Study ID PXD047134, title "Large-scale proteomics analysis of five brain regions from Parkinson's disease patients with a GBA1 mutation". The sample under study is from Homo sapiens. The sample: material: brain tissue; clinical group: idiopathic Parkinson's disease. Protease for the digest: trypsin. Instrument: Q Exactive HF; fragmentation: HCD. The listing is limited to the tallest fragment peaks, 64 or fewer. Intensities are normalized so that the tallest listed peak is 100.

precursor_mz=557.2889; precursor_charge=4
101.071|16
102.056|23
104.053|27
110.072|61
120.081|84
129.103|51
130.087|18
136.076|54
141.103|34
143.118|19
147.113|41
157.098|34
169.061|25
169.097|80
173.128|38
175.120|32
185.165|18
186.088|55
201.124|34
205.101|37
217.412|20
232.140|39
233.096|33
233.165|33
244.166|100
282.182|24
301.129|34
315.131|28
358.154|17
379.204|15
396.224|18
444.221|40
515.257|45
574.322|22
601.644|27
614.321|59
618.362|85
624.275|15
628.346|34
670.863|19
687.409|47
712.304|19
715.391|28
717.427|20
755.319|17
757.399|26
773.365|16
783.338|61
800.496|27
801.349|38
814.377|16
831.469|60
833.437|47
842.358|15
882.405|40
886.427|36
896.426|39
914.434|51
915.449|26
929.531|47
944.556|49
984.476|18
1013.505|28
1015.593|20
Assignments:
147.113  y1
244.166  y2
614.321  y11++
670.863  y12++
601.644  y17+++
886.427  b8
833.437  b15++
129.103  y1-H2O
130.087  y1-NH3
233.165  a2
358.154  int YHG
101.071  immonium Q
102.056  immonium E
110.072  immonium H
120.081  immonium F
136.076  immonium Y
Suggested sequence: LFYHGPGNLGIRPDQTSEPK
Posterior probability: 0.90
Could also be: -
Calculated mass: 2225.1229 Da
Mass error: +1.6 ppm
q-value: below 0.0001
Protein match: NADH-cytochrome b5 reductase 2 (CYB5R2, Q6BCY4)
Measured neutral mass: 2225.126 Da